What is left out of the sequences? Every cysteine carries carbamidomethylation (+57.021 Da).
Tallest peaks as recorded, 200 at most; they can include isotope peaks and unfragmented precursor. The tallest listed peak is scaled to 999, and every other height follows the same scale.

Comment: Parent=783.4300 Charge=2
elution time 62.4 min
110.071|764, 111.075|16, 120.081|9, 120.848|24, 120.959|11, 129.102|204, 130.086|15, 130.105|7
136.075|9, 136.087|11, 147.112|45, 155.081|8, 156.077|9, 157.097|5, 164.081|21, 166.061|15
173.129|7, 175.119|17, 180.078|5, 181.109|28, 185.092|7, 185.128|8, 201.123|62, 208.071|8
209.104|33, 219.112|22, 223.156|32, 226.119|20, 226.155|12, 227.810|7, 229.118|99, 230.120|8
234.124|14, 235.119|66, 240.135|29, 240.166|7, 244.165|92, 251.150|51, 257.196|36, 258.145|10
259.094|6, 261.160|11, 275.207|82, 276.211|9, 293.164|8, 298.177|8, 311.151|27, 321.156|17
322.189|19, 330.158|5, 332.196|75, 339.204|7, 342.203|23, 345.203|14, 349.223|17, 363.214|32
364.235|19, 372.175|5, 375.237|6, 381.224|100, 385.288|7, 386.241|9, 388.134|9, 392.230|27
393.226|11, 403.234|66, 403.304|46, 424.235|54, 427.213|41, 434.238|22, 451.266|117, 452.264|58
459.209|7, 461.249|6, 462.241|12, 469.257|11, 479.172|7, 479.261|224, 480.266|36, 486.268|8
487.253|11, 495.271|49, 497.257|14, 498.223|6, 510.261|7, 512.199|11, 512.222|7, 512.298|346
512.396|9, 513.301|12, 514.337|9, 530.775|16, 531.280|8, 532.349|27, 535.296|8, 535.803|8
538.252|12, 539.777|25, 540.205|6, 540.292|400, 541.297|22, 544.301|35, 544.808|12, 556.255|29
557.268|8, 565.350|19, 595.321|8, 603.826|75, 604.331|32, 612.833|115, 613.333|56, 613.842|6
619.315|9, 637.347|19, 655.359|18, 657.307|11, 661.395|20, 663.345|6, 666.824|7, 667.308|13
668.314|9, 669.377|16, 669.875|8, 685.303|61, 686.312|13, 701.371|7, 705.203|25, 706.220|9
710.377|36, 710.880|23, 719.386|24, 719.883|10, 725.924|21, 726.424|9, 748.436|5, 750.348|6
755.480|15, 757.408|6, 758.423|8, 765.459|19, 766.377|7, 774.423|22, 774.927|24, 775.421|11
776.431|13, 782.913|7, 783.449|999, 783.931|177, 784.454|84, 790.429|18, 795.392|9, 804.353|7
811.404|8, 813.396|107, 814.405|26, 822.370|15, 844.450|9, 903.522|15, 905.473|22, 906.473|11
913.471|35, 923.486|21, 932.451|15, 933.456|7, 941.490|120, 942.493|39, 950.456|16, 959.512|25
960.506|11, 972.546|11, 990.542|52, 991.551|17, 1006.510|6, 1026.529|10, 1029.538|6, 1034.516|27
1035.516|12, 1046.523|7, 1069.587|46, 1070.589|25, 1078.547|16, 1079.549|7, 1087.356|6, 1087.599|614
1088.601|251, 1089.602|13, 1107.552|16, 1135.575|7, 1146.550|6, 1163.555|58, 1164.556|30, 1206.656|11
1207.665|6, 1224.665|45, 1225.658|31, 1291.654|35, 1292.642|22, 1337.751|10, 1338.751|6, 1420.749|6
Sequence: DLLHPSLEEEKKK - 0.99
Modified residues: none; Elemental formula: C69H116N18O23; Protein's organism: Mus musculus; Measured neutral mass: 1564.845 Da; Residues whose order the peaks leave open: none
Identified fragments: 110.07 imm H, 111.08 imm H iso1, 129.10 y1-H2O, 130.09 y1-NH3, 130.11 y1-H2O iso1, 147.11 y1, 157.10 internal-PS-CO, 185.09 internal-PS, 201.12 a2, 223.16 internal-LH-CO, 229.12 b2, 230.12 b2 iso1, 235.12 internal-HP, 240.14 internal-EK-H2O, 251.15 internal-LH, 257.20 y2-H2O, 258.15 internal-EK, 259.09 internal-EE, 275.21 y2, 276.21 y2 iso1, 298.18 internal-PSL, 342.20 b3, 364.24 internal-LLH, 372.18 internal-LEE, 386.24 internal-EKK, 388.13 internal-EEE, 403.30 y3, 451.27 a4, 452.26 y7++, 459.21 internal-SLEE, 461.25 b4-H2O, 479.26 b4, 480.27 b4 iso1, 514.34 y4-H2O, 532.35 y4, 535.30 y9-H2O++, 544.30 y9++, 544.81 y9++ iso1, 603.83 y10-H2O++, 604.33 y10-H2O++ iso1, 612.83 y10++, 613.33 y10++ iso1, 661.40 y5, 663.35 b6, 669.38 y11++, 669.88 y11++ iso1, 685.30 internal-PSLEEE, 686.31 internal-PSLEEE iso1, 701.37 b12-H2O++, 710.38 b12++, 710.88 b12++ iso1, 725.92 y12++, 726.42 y12++ iso1, 748.44 a7, 758.42 b7-H2O, 774.42 precursor-H2O++, 774.93 precursor-NH3++, 776.43 b7, 790.43 y6, 903.52 y7, 905.47 b8, 906.47 b8 iso1, 972.55 y8-H2O, 990.54 y8, 991.55 y8 iso1, 1034.52 b9, 1035.52 b9 iso1, 1069.59 y9-H2O, 1070.59 y9-H2O iso1, 1087.60 y9, 1088.60 y9 iso1, 1089.60 y9 iso2, 1163.56 b10, 1164.56 b10 iso1, 1206.66 y10-H2O, 1207.67 y10-H2O iso1, 1224.67 y10, 1291.65 b11, 1337.75 y11, 1338.75 y11 iso1

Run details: Species: Mus musculus. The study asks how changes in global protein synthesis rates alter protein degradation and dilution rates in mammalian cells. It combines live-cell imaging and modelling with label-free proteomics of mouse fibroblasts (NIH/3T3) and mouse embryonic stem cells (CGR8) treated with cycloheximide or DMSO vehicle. Protease used: trypsin. Instrument: Orbitrap Exploris 480; fragmentation: HCD.